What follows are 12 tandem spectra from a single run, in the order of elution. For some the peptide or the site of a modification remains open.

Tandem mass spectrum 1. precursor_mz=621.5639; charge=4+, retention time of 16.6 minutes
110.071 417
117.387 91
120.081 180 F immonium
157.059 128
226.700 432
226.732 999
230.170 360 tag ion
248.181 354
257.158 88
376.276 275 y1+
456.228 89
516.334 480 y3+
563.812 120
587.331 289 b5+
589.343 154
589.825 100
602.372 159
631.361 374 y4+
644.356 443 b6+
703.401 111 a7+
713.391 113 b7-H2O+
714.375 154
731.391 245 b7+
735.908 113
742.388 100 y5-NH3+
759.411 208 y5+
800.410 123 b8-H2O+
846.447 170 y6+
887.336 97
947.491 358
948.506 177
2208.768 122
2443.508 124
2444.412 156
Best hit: [+229.1629]-AATGGGSSEGGNFTITSQDGT[-18.0106]K[+229.1629] (confidence 0.40) / something else (confidence 0.60)
Neutral mass: 2482.226 Da

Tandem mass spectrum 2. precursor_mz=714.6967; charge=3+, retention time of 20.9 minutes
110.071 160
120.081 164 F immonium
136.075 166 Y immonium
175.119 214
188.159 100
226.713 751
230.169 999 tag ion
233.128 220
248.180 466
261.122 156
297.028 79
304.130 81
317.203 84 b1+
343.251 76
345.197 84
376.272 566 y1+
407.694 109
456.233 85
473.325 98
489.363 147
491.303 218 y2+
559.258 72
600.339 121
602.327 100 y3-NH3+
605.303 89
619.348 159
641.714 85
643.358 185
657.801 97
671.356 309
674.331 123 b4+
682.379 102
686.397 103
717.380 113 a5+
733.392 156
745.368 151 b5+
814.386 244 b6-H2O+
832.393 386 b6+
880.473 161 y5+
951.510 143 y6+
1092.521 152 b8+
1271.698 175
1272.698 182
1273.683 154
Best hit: [+229.1629]-SQNN[+0.9840]ASPYVAFNQDK[+229.1629] (confidence 0.55) / [+229.1629]-SQN[+0.9840]NASPYVAFNQDK[+229.1629] (confidence 0.40) / [+229.1629]-SQ[+0.9840]NNASPYVAFNQDK[+229.1629] (confidence 0.05)
Neutral mass: 2141.068 Da

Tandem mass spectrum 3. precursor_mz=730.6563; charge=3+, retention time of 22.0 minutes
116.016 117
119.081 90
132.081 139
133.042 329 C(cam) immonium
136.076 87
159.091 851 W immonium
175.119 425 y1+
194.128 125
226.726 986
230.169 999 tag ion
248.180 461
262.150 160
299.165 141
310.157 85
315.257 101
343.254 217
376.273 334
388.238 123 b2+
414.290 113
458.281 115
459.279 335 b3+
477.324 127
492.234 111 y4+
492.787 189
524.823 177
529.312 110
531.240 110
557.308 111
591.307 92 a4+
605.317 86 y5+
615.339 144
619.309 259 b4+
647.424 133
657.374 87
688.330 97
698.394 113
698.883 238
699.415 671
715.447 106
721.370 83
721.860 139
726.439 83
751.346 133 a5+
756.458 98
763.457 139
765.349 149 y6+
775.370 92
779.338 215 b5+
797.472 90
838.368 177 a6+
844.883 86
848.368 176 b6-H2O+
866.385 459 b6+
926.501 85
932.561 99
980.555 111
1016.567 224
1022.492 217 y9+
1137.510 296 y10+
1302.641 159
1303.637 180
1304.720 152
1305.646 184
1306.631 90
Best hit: [+229.1629]-GTAC[+57.0215]C[+57.0215]SWN[+0.9840]GVTC[+57.0215]LTTDR via the M+1 peak (confidence 0.90)
Backbone bonds with an ion: 11 of 16
Neutral mass: 2188.947 Da (M+1 peak)

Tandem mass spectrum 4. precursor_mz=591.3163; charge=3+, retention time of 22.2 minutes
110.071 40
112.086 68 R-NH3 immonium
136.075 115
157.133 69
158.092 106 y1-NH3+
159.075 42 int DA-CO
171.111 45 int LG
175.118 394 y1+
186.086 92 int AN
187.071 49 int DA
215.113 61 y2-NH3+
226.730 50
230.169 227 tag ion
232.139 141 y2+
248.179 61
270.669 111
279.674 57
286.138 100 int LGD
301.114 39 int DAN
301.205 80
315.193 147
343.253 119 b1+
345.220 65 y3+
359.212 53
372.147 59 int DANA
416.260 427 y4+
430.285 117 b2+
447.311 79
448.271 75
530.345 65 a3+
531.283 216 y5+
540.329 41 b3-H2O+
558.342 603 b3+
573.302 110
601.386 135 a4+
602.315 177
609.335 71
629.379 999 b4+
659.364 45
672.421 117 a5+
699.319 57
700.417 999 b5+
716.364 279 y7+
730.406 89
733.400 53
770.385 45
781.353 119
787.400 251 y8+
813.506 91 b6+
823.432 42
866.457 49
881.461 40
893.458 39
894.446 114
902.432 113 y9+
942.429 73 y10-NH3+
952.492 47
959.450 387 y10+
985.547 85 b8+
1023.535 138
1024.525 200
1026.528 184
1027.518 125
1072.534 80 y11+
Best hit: [+229.1629]-LSQAALGDANADAIGR (confidence 0.99)
Backbone bonds with an ion: 14 of 15
Neutral mass: 1770.927 Da

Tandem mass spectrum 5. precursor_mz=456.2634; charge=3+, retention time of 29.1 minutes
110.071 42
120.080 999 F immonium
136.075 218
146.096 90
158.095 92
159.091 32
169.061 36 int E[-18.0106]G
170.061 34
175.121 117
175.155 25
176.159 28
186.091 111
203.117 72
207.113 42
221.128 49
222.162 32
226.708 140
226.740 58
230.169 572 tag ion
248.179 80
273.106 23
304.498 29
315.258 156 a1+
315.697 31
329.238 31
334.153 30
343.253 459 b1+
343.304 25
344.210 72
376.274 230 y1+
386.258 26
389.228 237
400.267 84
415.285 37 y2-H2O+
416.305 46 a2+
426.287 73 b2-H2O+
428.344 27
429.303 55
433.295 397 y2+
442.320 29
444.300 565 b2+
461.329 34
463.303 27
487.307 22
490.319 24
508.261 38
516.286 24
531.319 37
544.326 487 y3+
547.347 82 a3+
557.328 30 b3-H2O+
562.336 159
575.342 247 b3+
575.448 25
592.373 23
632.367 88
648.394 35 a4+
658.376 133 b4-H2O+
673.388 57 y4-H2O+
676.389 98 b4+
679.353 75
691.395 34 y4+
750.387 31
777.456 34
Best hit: [+229.1629]-LTMTFE[-18.0106]GK[+229.1629] (confidence 0.60) / [+229.1629]-LTMT[-18.0106]FEGK[+229.1629] (confidence 0.20) / something else (confidence 0.20)
Neutral mass: 1365.768 Da

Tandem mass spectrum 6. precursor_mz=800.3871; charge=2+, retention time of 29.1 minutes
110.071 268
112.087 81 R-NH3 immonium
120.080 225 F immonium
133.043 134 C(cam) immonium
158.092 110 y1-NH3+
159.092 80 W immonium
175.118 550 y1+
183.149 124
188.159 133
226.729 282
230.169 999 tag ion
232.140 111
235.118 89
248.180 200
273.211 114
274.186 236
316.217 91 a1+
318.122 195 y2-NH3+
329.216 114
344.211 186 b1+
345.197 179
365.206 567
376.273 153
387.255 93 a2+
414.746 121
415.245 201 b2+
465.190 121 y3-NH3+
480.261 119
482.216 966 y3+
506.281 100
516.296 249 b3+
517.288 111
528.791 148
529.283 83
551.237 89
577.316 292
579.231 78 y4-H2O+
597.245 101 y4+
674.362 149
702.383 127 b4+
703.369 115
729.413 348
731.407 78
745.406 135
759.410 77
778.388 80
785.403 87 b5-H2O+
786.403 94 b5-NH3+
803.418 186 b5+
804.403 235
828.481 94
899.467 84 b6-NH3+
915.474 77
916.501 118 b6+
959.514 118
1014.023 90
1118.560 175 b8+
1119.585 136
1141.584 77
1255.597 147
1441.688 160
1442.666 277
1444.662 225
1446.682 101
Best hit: [+229.1629]-NATWTLSN[+0.9840]FC[+57.0215]R (confidence 0.99)
Backbone bonds with an ion: 9 of 10
Neutral mass: 1598.760 Da

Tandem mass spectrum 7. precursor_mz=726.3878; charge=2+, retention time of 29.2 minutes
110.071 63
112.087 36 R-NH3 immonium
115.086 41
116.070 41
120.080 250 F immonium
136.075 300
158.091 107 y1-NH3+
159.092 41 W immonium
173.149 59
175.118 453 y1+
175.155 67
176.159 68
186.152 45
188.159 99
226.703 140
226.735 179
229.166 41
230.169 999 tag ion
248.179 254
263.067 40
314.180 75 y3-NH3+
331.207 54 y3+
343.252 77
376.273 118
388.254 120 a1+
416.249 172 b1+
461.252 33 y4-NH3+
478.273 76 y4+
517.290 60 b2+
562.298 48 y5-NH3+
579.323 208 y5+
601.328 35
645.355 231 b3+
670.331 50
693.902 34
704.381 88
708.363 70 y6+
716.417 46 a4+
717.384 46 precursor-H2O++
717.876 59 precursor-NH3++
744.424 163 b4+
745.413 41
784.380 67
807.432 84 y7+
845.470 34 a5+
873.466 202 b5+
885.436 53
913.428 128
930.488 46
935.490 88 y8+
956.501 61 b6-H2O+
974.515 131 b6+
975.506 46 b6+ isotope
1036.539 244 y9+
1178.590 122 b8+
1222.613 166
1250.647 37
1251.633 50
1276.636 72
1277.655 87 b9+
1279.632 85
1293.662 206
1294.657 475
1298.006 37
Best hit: [+229.1629]-WTQVETFGVR (confidence 0.90)
Backbone bonds with an ion: 9 of 9
Neutral mass: 1450.761 Da

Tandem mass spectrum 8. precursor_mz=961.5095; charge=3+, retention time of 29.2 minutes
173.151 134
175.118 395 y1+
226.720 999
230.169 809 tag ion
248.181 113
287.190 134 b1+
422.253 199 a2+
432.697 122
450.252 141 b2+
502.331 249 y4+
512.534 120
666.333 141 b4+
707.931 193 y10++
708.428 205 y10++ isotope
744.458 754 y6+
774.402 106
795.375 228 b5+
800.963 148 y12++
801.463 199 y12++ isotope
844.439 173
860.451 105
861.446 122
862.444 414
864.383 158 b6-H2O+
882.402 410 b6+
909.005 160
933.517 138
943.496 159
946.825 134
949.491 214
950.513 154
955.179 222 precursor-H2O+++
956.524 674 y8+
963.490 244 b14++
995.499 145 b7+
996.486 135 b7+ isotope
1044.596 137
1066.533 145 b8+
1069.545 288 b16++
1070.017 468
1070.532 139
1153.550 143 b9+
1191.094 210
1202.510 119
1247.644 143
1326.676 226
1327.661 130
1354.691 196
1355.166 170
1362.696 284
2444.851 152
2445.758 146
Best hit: [+229.1629]-GYSEESLASQGETK[+229.1629]PDLEIITR via the M+1 peak (confidence 0.95)
Backbone bonds with an ion: 14 of 21
Neutral mass: 2881.507 Da (M+1 peak)

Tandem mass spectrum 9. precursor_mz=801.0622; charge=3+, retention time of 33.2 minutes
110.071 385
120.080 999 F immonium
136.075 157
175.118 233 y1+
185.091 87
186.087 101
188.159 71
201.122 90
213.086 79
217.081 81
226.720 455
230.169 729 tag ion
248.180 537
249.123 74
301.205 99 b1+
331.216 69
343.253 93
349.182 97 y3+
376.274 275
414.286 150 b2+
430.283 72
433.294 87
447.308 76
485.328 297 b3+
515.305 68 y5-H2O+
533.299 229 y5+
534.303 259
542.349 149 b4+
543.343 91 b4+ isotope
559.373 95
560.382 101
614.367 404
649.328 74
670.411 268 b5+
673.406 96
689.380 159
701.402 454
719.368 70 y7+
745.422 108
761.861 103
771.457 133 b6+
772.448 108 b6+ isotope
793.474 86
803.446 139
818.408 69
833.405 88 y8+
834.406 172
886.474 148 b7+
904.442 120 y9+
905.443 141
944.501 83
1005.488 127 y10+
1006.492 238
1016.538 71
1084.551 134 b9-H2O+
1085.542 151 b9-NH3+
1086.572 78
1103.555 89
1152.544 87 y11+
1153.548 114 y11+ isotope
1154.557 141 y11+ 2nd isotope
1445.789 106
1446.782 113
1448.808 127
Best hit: [+229.1629]-ALAGQTN[+0.9840]ESFFTANADALSSR (confidence 0.98)
Backbone bonds with an ion: 15 of 20
Neutral mass: 2400.165 Da

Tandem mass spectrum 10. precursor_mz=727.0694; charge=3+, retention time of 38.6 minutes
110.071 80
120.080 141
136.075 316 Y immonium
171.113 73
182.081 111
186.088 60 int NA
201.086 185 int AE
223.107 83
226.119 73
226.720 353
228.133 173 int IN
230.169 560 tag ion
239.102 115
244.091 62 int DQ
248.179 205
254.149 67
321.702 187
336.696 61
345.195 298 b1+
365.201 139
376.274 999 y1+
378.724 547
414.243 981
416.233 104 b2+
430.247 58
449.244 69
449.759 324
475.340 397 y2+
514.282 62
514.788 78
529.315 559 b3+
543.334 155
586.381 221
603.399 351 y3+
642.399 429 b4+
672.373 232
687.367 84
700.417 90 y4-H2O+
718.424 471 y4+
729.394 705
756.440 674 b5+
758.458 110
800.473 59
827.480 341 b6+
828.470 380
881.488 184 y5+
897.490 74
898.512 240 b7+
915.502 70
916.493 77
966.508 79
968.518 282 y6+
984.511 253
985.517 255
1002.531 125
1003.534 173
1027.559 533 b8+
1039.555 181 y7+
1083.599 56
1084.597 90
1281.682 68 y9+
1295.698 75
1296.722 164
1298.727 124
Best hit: [+229.1629]-N[+0.9840]AIINAAELASYDQVK[+229.1629] (confidence 0.99)
Backbone bonds with an ion: 15 of 15
Neutral mass: 2178.186 Da

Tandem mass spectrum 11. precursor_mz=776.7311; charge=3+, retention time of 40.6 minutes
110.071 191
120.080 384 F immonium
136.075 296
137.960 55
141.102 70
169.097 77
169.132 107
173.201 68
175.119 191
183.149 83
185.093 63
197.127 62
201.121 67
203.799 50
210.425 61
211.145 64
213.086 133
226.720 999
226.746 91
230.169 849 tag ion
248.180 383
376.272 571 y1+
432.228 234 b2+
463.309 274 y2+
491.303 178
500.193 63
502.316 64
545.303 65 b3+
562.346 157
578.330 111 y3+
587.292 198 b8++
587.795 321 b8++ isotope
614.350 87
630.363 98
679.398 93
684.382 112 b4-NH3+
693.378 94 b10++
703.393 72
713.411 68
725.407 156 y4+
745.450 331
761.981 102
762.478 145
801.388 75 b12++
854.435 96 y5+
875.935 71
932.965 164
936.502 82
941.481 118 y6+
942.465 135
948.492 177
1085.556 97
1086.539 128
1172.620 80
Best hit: [+229.1629]-SDLRPMEDVLSEFDSK[+229.1629] via the M+2 peak (confidence 0.90)
Backbone bonds with an ion: 9 of 15
Neutral mass: 2327.171 Da (M+2 peak)

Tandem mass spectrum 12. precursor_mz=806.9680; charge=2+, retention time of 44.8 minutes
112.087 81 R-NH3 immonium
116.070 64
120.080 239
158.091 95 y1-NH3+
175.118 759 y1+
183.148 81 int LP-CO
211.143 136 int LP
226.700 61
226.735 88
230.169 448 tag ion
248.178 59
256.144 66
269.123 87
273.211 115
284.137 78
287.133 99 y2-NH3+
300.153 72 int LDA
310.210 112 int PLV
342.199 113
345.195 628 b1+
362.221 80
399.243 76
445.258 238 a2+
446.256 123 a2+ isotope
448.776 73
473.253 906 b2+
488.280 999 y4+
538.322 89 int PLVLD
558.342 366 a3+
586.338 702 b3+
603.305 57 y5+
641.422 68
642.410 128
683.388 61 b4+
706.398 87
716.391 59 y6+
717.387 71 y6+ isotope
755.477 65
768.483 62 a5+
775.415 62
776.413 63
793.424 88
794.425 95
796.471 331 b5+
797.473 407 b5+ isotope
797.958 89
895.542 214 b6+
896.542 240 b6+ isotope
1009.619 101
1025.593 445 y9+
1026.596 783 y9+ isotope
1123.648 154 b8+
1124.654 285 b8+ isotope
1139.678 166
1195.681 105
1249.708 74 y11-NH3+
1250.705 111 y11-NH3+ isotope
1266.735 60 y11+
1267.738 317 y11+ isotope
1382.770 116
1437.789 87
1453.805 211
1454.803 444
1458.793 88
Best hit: [+229.1629]-DQLPLVLDALER via the M+2 peak (confidence 0.99)
Backbone bonds with an ion: 9 of 11
Neutral mass: 1611.921 Da (M+2 peak)

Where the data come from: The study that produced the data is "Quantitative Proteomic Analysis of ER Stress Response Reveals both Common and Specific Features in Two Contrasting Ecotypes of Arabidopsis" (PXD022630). Species sampled: Arabidopsis thaliana. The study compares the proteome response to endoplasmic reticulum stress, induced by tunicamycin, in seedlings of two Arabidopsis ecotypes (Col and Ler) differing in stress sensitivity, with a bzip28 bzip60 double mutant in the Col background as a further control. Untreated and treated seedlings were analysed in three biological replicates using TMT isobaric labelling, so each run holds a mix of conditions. Experimental condition: material: whole seedlings. Proteolysis: trypsin. Instrument: Q Exactive, HCD.